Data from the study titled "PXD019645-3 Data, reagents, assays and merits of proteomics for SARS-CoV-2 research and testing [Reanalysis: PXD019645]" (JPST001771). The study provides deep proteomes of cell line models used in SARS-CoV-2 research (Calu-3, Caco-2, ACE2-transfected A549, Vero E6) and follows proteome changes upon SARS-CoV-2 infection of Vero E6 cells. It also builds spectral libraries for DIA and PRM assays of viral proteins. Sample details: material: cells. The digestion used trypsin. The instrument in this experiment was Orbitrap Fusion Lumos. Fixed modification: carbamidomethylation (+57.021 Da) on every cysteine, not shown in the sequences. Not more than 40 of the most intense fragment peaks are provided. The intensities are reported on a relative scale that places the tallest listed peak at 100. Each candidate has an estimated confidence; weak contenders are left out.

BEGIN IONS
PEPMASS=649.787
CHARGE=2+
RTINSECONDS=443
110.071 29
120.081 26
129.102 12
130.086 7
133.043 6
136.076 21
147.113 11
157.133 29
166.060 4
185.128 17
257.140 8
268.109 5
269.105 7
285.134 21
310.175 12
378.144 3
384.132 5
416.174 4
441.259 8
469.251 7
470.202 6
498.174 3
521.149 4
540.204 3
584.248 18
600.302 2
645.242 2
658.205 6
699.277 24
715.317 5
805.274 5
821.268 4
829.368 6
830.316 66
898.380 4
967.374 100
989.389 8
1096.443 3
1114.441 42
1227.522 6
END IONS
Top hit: ALFHMDNCYK
Estimated confidence: 0.99
Modifications: only the fixed ones; Chemical formula: C57H83N15O16S2; Bonds covered: 9 of 9; Measured neutral mass: 1297.559 Da; Residues the ladder does not order: none
Ions assigned:
immonium H 110.071
immonium F 120.081
y(1)-H2O 129.102
y(1)-NH3 130.086
immonium C(cam) 133.043
immonium Y 136.076
y(1) 147.113
a(2) 157.133
b(2) 185.128
internal-FH-CO 257.140
internal-HM 269.105
internal-FH 285.134
y(2) 310.175
internal-HMD 384.132
internal-FHM 416.174
a(4) 441.259
b(4) 469.251
y(3) 470.202
internal-HMDN 498.174
internal-MDNC 521.149
y(4) 584.248
b(5) 600.302
y(5) 699.277
b(6) 715.317
b(7) 829.368
y(6) 830.316
y(7) 967.374
b(8) 989.389
y(8)-H2O 1096.443
y(8) 1114.441
y(9) 1227.522